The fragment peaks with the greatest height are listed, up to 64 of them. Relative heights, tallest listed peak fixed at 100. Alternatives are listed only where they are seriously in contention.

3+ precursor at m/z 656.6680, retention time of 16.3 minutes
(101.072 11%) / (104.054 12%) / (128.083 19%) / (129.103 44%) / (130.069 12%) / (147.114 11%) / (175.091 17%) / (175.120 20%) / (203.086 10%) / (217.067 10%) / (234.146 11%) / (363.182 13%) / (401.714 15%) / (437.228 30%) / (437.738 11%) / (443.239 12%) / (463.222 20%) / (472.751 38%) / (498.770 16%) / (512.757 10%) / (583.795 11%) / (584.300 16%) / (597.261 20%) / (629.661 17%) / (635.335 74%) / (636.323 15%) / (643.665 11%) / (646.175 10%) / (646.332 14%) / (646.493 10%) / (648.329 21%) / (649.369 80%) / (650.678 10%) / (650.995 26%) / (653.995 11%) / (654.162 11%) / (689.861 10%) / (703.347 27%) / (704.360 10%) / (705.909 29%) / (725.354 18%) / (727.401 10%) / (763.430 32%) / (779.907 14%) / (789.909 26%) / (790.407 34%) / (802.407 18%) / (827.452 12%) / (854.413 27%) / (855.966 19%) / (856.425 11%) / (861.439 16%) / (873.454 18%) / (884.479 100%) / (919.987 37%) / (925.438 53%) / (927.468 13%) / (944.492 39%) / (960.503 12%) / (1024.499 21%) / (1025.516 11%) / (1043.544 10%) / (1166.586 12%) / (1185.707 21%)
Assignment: M[Oxidation]NKAELVAAVAEKTDM[Oxidation]SK
Probability correct: 99%
Other candidates: none found
Modifications: oxidation on M1 and oxidation on M16
Elemental formula: C81H142N22O30S2
Mass error: +6.0 ppm
Protein: Bacterial DNA-binding protein (DEACI_0534, A0A8S0X396)
Measured neutral mass: 1966.982 Da
Ion assignments:
(101.072 11%) <unassigned> / (104.054 12%) <immonium M> / (128.083 19%) <unassigned> / (129.103 44%) <y1-H2O> / (130.069 12%) <unassigned> / (147.114 11%) <y1> / (175.091 17%) <unassigned> / (175.120 20%) <unassigned> / (203.086 10%) <unassigned> / (217.067 10%) <unassigned> / (234.146 11%) <y2> / (363.182 13%) <y6++> / (401.714 15%) <b7++> / (437.228 30%) <b8++> / (437.738 11%) <unassigned> / (443.239 12%) <unassigned> / (463.222 20%) <y8++> / (472.751 38%) <b9++> / (498.770 16%) <unassigned> / (512.757 10%) <y9++> / (583.795 11%) <y11++> / (584.300 16%) <unassigned> / (597.261 20%) <y5> / (629.661 17%) <unassigned> / (635.335 74%) <precursor-CH4SO+++> / (636.323 15%) <unassigned> / (643.665 11%) <unassigned> / (646.175 10%) <unassigned> / (646.332 14%) <unassigned> / (646.493 10%) <unassigned> / (648.329 21%) <unassigned> / (649.369 80%) <unassigned> / (650.678 10%) <unassigned> / (650.995 26%) <precursor-NH3+++> / (653.995 11%) <unassigned> / (654.162 11%) <unassigned> / (689.861 10%) <y13++> / (703.347 27%) <b6> / (704.360 10%) <unassigned> / (705.909 29%) <unassigned> / (725.354 18%) <y6> / (727.401 10%) <unassigned> / (763.430 32%) <unassigned> / (779.907 14%) <unassigned> / (789.909 26%) <y15++> / (790.407 34%) <y15++ M+1> / (802.407 18%) <b7> / (827.452 12%) <unassigned> / (854.413 27%) <y7> / (855.966 19%) <unassigned> / (856.425 11%) <b8-NH3> / (861.439 16%) <y8-CH4SO> / (873.454 18%) <b8> / (884.479 100%) <unassigned> / (919.987 37%) <unassigned> / (925.438 53%) <y8> / (927.468 13%) <b9-NH3> / (944.492 39%) <b9> / (960.503 12%) <y9-CH4SO> / (1024.499 21%) <y9> / (1025.516 11%) <unassigned> / (1043.544 10%) <b10> / (1166.586 12%) <y11> / (1185.707 21%) <unassigned>

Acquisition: Sample from Acididesulfobacillus acetoxydans. Acididesulfobacillus acetoxydans, an acidophilic sulfate reducer, was grown with nitrate or sulfate as electron acceptor to find enzymes of dissimilatory nitrate reduction to ammonium. Comparative proteomics of four biological replicates per condition was performed. Proteins were cut into peptides with trypsin. Instrument and fragmentation method: Orbitrap Exploris 480, HCD.